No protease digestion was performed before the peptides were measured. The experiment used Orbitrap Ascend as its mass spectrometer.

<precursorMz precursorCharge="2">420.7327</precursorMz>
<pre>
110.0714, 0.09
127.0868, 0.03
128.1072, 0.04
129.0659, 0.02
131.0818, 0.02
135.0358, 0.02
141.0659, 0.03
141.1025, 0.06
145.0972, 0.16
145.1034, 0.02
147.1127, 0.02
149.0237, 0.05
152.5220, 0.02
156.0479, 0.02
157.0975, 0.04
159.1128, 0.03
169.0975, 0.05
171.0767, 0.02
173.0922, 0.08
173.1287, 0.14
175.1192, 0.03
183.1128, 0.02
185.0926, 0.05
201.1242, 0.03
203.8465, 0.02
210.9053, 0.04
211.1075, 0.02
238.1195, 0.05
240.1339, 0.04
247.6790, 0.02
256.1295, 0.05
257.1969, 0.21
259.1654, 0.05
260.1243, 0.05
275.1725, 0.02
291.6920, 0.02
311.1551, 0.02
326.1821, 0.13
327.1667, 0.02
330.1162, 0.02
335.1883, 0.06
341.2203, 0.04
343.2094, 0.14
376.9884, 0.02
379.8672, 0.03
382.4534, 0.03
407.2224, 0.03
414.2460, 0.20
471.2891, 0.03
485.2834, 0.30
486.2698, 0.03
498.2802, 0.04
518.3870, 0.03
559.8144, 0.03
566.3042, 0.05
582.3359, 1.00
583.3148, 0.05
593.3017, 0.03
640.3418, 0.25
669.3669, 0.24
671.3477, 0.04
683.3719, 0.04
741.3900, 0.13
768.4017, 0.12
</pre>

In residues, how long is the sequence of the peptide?
It contains 9 residues.

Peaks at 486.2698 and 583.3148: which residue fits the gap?
The interval measures 97.0450 and matches proline (P), residue mass 97.0528.

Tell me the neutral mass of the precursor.
Neutral mass = 2 × (m/z − 1.00728) = 839.451 Da.

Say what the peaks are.
147.1127 y1, 275.1725 y3, 486.2698 y5, 583.3148 y6, 640.3418 y7, 741.3900 y8, 201.1242 b2, 566.3042 b6, 183.1128 b2-H2O, 240.1339 b3-H2O, 173.1287 a2

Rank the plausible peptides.
VTGPPNAGK
P(correct): 0.99
Other possibilities: none in contention

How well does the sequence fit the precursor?
Referenced to the computed m/z of 420.7323, the error is +0.9 ppm.

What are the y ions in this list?
y1, y3, y5, y6, y7 and y8.